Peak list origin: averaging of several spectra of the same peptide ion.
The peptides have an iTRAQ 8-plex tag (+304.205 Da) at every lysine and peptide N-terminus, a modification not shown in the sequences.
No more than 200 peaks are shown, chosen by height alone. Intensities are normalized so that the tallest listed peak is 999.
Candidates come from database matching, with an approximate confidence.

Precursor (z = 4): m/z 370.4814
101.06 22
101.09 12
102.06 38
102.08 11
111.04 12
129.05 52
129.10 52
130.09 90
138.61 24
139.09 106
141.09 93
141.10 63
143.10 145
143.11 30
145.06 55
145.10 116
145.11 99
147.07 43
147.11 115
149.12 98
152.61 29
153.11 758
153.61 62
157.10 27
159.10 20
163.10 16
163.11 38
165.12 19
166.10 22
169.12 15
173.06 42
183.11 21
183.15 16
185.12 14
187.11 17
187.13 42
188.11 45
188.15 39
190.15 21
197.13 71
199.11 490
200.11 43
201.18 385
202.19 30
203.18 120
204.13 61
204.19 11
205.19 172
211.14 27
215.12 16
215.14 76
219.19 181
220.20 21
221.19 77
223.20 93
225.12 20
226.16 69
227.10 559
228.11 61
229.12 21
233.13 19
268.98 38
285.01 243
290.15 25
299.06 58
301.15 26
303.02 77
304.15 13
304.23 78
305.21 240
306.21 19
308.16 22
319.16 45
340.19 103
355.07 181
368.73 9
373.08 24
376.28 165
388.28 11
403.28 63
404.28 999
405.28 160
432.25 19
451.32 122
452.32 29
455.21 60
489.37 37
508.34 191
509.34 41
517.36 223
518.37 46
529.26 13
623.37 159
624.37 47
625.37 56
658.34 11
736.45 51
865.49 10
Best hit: VLPELN[+0.9840]GK
Probability: 99%
Also possible: none found
Mods: deamidation on N6
Molecular formula: C53[13C]14H115N15[15N]2O19
Calculated monoisotopic mass: 1477.8966 Da
Matched intensity: 32%
Bonds covered: 7 of 7
Protein match: Glyceraldehyde-3-phosphate dehydrogenase A (gapA, P0A9B2)
Residues: 218-225
Stretches of unproven order: none
Peak labels:
immonium E: 102.06
y1++: 226.16
cleaved tag: 305.21
cleaved tag M+1: 306.21
internal-LPE: 340.19
y4++: 368.73
a1: 376.28
b1: 404.28
b1 M+1: 405.28
y1: 451.32
y1 M+1: 452.32
internal-PELN[+0.9840]: 455.21
a2: 489.37
y2: 508.34
y2 M+1: 509.34
b2: 517.36
b2 M+1: 518.37
y3: 623.37
y3 M+1: 624.37
y4: 736.45
y5: 865.49

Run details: Material from Escherichia coli was analysed. Spectra were acquired by HCD fragmentation.